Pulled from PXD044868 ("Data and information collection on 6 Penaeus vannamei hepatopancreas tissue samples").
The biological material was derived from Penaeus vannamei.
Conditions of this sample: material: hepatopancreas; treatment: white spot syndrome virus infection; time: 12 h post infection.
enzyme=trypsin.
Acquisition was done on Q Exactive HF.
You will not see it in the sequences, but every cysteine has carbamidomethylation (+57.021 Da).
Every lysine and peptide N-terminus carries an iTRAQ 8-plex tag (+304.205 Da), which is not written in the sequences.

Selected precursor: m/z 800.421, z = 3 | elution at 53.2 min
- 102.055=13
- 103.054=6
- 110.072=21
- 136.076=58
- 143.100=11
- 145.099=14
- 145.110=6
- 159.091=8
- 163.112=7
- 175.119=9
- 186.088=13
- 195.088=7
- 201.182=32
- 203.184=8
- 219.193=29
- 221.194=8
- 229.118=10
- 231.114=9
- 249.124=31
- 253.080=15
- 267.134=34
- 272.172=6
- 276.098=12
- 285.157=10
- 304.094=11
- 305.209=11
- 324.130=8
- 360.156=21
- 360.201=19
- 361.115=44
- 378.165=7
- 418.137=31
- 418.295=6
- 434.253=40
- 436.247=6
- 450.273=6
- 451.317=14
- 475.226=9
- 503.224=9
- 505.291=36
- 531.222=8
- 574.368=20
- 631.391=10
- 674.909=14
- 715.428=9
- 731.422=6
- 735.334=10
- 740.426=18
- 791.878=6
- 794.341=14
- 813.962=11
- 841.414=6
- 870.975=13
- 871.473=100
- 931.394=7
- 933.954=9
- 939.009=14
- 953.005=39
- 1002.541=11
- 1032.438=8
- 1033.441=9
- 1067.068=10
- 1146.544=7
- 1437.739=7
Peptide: EAPIKNSMFDYVEFT, almost certain, 99%
PTMs: only the fixed ones
Molecular formula: C96[13C]14H167N23[15N]2O32S
Monoisotopic mass: 2398.2340 Da
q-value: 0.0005
Source protein: Putative myosin regulatory light chain 2 smooth muscle (C7M84_016912, A0A423SLL0)
Location: 145-159
Organism: Penaeus vannamei
Neutral mass: 2398.241 Da
Residues the ladder does not order: P3-I4, F14-T15
Peaks accounted for: 102.055: y1-H2O; 136.076: imm. Y; 229.118: VE internal; 249.124: y2-H2O; 267.134: y2; 378.165: y3-H2O; 434.253: b1; 505.291: b2; 574.368: b5++; 631.391: b6++; 674.909: b7++; 715.428: b4; 731.422: b8-H2O++; 740.426: b8++; 813.962: b9++; 871.473: b10++; 953.005: b11++; 1002.541: b12++; 1033.441: y8-H2O; 1067.068: b13++